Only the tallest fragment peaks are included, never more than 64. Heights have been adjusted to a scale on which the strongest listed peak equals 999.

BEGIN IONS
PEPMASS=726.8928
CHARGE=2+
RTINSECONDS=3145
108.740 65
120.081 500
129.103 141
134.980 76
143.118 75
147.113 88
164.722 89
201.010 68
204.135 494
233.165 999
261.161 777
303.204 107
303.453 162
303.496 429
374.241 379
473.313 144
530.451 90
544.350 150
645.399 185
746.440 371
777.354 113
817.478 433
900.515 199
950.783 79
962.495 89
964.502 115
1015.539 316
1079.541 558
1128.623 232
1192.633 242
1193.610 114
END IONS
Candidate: FLLDM[+15.9949]ATTAVAVGK
Match probability: 99%
Alternative assignments: -
Modifications: oxidation on M5
Formula: C65H109N15O20S
Precursor error: +1.1 ppm
Matched intensity: 82%
Cleavages seen: 12 of 13
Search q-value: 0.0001
Observed mass: 1451.771 Da
Stretches of unproven order: F1-L2
Marked peaks: y1 = 147.113, y2 = 204.135, y3 = 303.204, y5 = 473.313, y6 = 544.350, y7 = 645.399, y8 = 746.440, y9 = 817.478, y10 = 964.502, y12 = 1192.633, b2 = 261.161, b3 = 374.241, b10 = 1079.541, y1-H2O = 129.103, y10-CH4SO = 900.515, y11-CH4SO = 1015.539, y12-CH4SO = 1128.623, a2 = 233.165, imm. F = 120.081

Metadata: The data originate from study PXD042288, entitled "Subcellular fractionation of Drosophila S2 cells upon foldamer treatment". The material is from Drosophila melanogaster. Sample conditions: material: cultured cells; medium: Schneider's Drosophila medium; time: 48 h. Proteolysis was carried out with trypsin. Recorded with HCD fragmentation (instrument: Q Exactive HF).